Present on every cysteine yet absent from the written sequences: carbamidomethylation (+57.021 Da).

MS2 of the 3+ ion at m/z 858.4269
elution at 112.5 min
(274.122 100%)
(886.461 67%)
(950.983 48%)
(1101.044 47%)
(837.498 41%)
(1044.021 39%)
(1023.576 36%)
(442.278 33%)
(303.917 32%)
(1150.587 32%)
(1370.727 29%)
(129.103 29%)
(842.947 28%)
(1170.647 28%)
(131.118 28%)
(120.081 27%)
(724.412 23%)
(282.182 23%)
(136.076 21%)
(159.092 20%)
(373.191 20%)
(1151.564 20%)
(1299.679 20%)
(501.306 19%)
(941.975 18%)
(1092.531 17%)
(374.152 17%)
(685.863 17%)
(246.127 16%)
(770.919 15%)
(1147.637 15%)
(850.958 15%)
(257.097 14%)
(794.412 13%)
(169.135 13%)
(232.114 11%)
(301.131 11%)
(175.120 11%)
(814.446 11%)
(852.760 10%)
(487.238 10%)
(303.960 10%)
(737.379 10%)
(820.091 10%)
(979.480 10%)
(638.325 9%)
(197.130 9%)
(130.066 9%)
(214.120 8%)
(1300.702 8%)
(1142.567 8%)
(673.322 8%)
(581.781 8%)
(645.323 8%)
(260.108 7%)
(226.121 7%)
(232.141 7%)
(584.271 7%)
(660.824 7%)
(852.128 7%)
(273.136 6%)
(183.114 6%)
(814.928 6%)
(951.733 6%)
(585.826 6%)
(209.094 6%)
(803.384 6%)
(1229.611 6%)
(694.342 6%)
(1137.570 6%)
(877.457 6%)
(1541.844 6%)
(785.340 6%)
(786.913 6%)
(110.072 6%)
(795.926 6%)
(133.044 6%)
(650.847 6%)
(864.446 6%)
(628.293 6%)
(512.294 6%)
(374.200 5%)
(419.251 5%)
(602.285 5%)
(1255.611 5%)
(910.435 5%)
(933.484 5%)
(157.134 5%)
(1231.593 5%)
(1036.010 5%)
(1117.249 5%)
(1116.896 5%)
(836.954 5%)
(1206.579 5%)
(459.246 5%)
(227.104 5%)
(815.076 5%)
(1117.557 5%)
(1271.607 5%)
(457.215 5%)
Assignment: ICVNWESGSGIAEFWLN(-nh3)GKPLGR
Est. probability: 0.75
Precursor neutral mass: 2572.259 Da
Ions assigned: 120.081 immonium F, 133.044 immonium C(cam), 159.092 immonium W, 175.120 y1, 214.120 VN internal, 232.114 CV-CO internal, 232.141 y2, 246.127 a2, 260.108 CV internal, 273.136 NW-CO internal, 274.122 b2, 301.131 NW internal, 373.191 b3, 374.152 CVN internal, 419.251 y8++, 442.278 y4, 487.238 b4, 512.294 y9++, 585.826 y10++, 645.323 a5, 673.322 b5, 685.863 y12++, 724.412 y7, 770.919 y14++, 785.340 b6-NH3, 814.446 y15++, 837.498 y8, 842.947 y16++, 852.760 precursor-NH3+++, 877.457 y17-H2O++, 886.461 y17++, 941.975 y18-H2O++, 950.983 y18++, 1023.576 y9, 1044.021 y19++, 1092.531 y20-NH3++, 1101.044 y20++, 1150.587 y21++, 1170.647 y10, 1299.679 y11, 1370.727 y12

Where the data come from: The biological source of the sample is Mus musculus. Sample conditions: genotype: wild type; health: healthy. Proteins were subjected to digestion with trypsin. Mass spectrometer Q Exactive HF-X, fragmentation HCD.